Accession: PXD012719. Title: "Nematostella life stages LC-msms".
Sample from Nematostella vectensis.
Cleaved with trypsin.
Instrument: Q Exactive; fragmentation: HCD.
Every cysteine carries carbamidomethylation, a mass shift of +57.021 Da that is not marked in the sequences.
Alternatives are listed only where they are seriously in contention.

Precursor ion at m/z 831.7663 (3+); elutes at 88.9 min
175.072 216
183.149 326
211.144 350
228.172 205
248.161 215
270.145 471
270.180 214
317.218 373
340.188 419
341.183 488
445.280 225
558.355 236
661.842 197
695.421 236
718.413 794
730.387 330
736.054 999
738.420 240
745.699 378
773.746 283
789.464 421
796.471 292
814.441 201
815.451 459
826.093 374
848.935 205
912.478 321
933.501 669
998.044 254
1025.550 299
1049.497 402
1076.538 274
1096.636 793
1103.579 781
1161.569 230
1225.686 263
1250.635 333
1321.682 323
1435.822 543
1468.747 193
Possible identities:
  SSLPDKGINIFAGMEHTHLQGIK	almost certain
Formula: C110H177N31O33S | Explained intensity: 48% | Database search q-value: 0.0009 | Taxon: Nematostella vectensis | Precursor neutral mass: 2492.277 Da
Peaks accounted for:
175.072,b2
270.145,b3-H2O
317.218,y3
341.183,internal-PDK
445.280,y4
558.355,y5
695.421,y6
736.054,y20(3+)
773.746,y21(3+)
796.471,y7
826.093,prec-NH3(3+)
912.478,b9
933.501,y17(2+)
1025.550,b10
1103.579,y20(2+)
1250.635,y11
1321.682,y12
1468.747,y13